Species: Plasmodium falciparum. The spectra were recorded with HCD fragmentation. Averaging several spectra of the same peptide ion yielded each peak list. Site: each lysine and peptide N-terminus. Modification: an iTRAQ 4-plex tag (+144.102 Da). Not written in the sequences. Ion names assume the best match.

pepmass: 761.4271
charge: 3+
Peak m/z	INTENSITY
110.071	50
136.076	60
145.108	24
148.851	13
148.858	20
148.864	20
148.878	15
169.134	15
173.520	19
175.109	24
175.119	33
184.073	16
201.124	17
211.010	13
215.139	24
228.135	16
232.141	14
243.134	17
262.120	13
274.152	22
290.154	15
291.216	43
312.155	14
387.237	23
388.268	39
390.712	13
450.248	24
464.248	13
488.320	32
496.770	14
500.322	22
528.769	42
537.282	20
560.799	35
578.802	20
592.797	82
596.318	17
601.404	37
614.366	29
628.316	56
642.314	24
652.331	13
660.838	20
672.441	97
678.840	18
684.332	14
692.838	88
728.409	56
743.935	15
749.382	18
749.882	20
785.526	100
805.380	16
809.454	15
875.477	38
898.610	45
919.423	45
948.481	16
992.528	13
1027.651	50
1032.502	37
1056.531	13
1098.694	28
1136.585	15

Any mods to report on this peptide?
Yes. To report: oxidation on M3.

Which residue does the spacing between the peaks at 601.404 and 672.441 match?
A residue mass of 71.037, that of alanine (A), matches the observed gap of 71.037.

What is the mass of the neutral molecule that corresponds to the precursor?
Take the m/z, subtract 1.00728, multiply what remains by 3, and you get 2281.259 Da.

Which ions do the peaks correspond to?
175.119 [y1 +R], 488.320 [y4 +TVL], 601.404 [y5 +L], 672.441 [y6 +A], 785.526 [y7 +L], 898.610 [y8 +I], 1027.651 [y9 +E], 1098.694 [y10 +A], 390.712 [b4++], 464.248 [b5++ +F], 1056.531 [b6 +E], 528.769 [b6++], 592.797 [b7++ +Q], 628.316 [b8++ +A], 692.838 [b9++ +E], 749.382 [b10++ +I], 992.528 [b6-CH4SO], 201.124 [internal TV], 215.139 [internal LT], 243.134 [internal EI], 145.108 [whole tag], 749.882 [b10++ iso1]

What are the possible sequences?
  KDM(ox)TFEQAEILALTVLR | high

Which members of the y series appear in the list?
y1, y4, y5, y6, y7, y8, y9 and y10.

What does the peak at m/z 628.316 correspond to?
It is b8++ at m/z 628.316: the first 8 residues (KDMTFEQA), charge 2+.

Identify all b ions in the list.
b4, b5, b6, b7, b8, b9 and b10.